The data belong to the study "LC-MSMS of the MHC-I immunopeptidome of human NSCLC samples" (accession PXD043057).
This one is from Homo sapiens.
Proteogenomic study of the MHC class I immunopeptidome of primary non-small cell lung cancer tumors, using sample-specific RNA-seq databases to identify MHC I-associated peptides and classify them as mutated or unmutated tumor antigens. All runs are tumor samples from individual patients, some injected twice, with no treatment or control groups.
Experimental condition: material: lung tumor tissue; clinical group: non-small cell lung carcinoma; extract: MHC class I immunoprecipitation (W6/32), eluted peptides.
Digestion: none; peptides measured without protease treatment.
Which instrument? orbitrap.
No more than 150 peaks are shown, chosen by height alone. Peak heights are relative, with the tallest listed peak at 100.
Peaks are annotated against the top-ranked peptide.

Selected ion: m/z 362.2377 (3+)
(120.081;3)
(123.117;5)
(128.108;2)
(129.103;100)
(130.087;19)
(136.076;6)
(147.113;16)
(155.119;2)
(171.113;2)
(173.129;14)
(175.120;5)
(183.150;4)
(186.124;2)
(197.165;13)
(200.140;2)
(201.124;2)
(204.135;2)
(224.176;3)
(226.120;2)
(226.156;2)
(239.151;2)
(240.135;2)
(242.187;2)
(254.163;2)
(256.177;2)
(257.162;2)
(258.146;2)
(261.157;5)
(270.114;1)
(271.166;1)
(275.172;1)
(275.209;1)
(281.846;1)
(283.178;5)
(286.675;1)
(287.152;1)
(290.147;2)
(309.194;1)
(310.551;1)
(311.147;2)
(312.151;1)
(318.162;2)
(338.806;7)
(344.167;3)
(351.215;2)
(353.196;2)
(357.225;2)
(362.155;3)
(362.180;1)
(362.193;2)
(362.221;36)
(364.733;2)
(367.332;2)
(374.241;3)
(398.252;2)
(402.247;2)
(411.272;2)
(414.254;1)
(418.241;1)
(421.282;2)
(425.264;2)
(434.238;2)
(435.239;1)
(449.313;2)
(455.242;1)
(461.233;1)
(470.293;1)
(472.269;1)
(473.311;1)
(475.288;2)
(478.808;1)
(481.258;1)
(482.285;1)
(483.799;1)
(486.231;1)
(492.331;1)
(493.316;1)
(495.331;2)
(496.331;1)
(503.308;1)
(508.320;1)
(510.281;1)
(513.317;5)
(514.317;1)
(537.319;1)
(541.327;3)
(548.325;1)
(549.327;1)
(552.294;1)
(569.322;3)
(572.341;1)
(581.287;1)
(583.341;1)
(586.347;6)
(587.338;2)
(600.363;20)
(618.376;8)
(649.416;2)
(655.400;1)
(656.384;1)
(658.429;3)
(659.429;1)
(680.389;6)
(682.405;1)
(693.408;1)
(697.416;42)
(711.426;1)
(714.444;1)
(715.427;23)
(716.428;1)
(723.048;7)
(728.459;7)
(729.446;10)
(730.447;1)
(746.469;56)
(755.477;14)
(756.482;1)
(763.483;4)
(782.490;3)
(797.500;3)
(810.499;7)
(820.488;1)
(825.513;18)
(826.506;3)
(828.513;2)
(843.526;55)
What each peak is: y1 = 147.11; y2 = 275.21; y4 = 493.32; y5 = 649.42; y6 = 746.47; y7 = 843.53; y7^3+ = 281.85; y8^2+ = 478.81; b2 = 242.19; b7 = 810.50; y1-H2O = 129.10; y1-NH3 = 130.09; y6-NH3 = 729.45; y8-NH3^2+ = 470.29; b2-H2O = 224.18; internal-PPR = 351.22; internal-PRFA = 472.27; internal-RFAK = 503.31; internal-PPRFA = 569.32; internal-PRFAK = 600.36; internal-PPRFAK = 697.42; immonium F = 120.08; y6-NH3 13C = 730.45
First choice: KLPPRFAKK
Estimated confidence: confident
Modifications: none
Elemental formula: C52H89N15O10
Monoisotopic mass: 1083.6917 Da
Error: -0.4 ppm
Share of listed intensity explained: 52%
Bond coverage: 7 of 8
Protein: Protein PRRC2C (PRRC2C, Q9Y520)
Residues: 1724-1732
Neutral mass: 1083.691 Da
Order taken from the database: F6-A7